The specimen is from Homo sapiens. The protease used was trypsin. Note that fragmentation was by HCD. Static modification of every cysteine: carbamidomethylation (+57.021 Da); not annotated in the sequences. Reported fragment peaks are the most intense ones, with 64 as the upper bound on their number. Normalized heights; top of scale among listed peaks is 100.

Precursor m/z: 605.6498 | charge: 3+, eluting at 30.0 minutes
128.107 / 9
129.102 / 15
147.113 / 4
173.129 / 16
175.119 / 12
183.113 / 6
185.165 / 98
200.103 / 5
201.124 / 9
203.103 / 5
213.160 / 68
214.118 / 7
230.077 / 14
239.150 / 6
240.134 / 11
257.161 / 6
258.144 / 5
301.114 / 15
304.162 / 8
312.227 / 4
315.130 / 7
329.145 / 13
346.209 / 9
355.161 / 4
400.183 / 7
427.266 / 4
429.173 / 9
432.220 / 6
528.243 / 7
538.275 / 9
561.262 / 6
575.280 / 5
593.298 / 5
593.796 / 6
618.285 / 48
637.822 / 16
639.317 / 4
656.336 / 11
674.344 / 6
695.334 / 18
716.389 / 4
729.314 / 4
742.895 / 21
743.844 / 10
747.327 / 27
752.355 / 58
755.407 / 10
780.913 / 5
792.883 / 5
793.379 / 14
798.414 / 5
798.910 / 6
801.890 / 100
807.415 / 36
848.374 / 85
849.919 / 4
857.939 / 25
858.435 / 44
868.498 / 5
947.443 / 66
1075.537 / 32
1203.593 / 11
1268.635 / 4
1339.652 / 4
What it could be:
1. VLVNDAQKVTEGQ[Deamidated]QER | fairly confident, 85%
Elemental formula: C75H127N23O29
From protein: Transcription intermediary factor 1-beta (TRIM28, Q13263)
Position in protein: 312-327
Species: Homo sapiens
Observed mass: 1813.928 Da
Marked peaks: 801.890 y14++; 185.165 a2+; 848.374 y7+; 213.160 b2+; 947.443 y8+; 752.355 y13++; 618.285 y5+; 858.435 y15++; 1075.537 y9+; 747.327 y6+; 695.334 y12++; 637.822 y11++; 173.129 int VT-CO; 301.114 int NDA; 793.379 y14-NH3++; 230.077 int ND; 329.145 int VND; 175.119 y1+; 1203.593 y10+; 743.844 y13-NH3++; 201.124 int VT; 538.275 y9++; 429.173 int NDAQ; 304.162 y2+; 400.183 int VNDA; 214.118 int VN; 315.130 int DAQ; 257.161 int QK; 183.113 int VT-H2O; 593.796 y10-H2O++ isotope; 561.262 y4+; 432.220 y3+; 200.103 int AQ; 792.883 y14-H2O++; 593.298 y10-H2O++; 427.266 int AQKV; 729.314 y6-H2O+; 849.919 y15-NH3++; 312.227 b3+